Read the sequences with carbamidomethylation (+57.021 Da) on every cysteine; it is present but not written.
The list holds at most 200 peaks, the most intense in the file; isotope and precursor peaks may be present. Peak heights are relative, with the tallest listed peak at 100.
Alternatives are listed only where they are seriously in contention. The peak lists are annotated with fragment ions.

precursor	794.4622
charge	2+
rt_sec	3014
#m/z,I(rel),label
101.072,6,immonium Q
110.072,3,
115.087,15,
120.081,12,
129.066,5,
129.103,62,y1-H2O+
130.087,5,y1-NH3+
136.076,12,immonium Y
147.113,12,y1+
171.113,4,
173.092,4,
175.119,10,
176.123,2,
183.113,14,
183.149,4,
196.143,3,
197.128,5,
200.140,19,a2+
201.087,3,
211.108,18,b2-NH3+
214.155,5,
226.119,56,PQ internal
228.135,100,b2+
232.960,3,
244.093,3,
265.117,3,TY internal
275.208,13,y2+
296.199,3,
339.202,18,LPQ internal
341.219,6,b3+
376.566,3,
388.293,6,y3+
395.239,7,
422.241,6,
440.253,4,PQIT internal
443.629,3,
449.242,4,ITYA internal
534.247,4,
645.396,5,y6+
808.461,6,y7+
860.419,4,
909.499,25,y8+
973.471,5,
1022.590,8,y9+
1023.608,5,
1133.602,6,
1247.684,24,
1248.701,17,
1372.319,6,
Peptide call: LNLPQITYAADIKK
Posterior probability: 99%
Modifications: none | Elemental formula: C73H122N18O21 | Precursor error: +4.2 ppm | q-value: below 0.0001 | From protein: Electron transfer flavoprotein alpha/beta-subunit N-terminal domain-containing protein (HMPREF9195_00089, A0AA87NU80) | Protein positions: 138-151 | Neutral mass: 1586.910 Da | Order taken from the database: L1-N2, P4-Q5, A9-D11

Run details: The sample: material: cell pellet. Digest: trypsin. Instrument for these spectra: Q Exactive.